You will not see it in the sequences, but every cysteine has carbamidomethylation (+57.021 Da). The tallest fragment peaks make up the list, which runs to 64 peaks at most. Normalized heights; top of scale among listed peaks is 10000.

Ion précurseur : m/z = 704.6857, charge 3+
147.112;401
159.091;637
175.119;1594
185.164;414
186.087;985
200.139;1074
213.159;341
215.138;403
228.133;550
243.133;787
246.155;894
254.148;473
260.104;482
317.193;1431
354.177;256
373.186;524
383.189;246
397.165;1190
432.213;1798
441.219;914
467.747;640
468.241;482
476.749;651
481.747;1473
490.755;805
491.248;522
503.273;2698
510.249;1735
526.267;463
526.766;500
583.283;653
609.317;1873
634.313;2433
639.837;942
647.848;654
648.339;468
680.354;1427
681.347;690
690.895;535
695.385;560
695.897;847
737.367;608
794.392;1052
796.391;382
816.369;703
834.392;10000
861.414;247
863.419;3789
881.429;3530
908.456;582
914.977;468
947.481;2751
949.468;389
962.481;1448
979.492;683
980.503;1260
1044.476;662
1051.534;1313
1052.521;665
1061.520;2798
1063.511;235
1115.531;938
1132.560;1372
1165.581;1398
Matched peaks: 834.392 (y7) | 863.419 (b10-H2O) | 881.429 (b10) | 1061.520 (y9) | 947.481 (y8) | 503.273 (y4) | 634.313 (y5) | 609.317 (b6) | 432.213 (b10-H2O++) | 510.249 (b5) | 175.119 (y1) | 481.747 (b11-H2O++) | 962.481 (b11-H2O) | 317.193 (y3) | 680.354 (b7) | 1165.581 (b13) | 1132.560 (y10) | 1051.534 (b12) | 980.503 (b11) | 397.165 (b4) | 200.139 (int. NI-CO) | 794.392 (b9) | 186.087 (int. AN) | 639.837 (b14++) | 1115.531 (y10-NH3) | 441.219 (b10++) | 246.155 (y2) | 490.755 (b11++) | 243.133 (int. IE) | 816.369 (y7-H2O) | 583.283 (b13++) | 159.091 (immonium W) | 737.367 (b8) | 228.133 (int. NI) | 526.766 (b12++ M+1) | 260.104 (b3) | 526.267 (b12++) | 185.164 (int. IV-CO) | 215.138 (int. IE-CO) | 796.391 (b17-H2O++) | 213.159 (int. IV)
Proposed peptide: AMGHIVAGGSVANIEAMWAAR
Est. probability: 99%
Molecular formula: C91H146N28O26S2
Calculated monoisotopic mass: 2111.0404 Da
Mass error: -2.4 ppm
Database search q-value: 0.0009
Taxon: Nematostella vectensis
Precursor neutral mass: 2111.035 Da

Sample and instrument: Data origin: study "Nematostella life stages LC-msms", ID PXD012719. The specimen is from Nematostella vectensis. The sample was digested using trypsin. Acquired on Q Exactive with HCD.